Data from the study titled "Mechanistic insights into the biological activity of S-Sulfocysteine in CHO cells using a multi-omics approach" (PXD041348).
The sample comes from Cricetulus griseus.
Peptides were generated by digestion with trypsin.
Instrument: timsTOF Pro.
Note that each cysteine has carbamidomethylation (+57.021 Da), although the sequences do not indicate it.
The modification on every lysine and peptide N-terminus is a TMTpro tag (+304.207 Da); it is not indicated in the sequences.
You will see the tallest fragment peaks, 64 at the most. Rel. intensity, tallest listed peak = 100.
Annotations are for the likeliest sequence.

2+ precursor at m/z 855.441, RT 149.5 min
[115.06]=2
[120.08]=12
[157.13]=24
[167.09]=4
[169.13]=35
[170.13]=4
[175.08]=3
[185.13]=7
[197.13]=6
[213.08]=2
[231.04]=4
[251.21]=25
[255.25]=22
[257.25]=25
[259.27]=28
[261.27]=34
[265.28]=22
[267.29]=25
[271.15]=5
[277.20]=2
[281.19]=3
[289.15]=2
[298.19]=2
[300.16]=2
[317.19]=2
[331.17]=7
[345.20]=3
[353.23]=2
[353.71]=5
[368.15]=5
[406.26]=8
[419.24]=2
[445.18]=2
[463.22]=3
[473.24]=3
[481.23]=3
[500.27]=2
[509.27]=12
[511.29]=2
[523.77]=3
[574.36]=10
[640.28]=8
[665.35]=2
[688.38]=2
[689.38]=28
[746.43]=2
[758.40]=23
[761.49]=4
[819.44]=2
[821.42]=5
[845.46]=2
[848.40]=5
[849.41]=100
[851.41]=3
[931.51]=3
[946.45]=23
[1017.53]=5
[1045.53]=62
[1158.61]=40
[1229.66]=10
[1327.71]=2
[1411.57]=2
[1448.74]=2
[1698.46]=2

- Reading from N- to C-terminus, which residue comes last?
  Phenylalanine, F.

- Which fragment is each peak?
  {"120.08": "imm(F)", "169.13": "PV-CO internal", "197.13": "PV internal", "300.16": "AID internal", "368.15": "y3", "406.26": "b1", "463.22": "y4-H2O", "481.23": "y4", "574.36": "b3", "640.28": "PADCPV internal", "665.35": "y6", "689.38": "b4", "821.42": "a5", "849.41": "b5", "946.45": "b6", "1017.53": "a7", "1045.53": "b7", "1158.61": "b8", "1229.66": "b9"}

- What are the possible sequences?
  1. TPADCPVIAIDSF | 99%

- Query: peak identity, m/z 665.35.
  Identity of m/z 665.35: y6 - the last 6 residues (IAIDSF), charge 1+.

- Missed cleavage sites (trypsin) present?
  Count: 0.

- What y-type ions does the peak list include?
  y3, y4 and y6.

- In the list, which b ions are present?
  b1, b3, b4, b5, b6, b7, b8 and b9.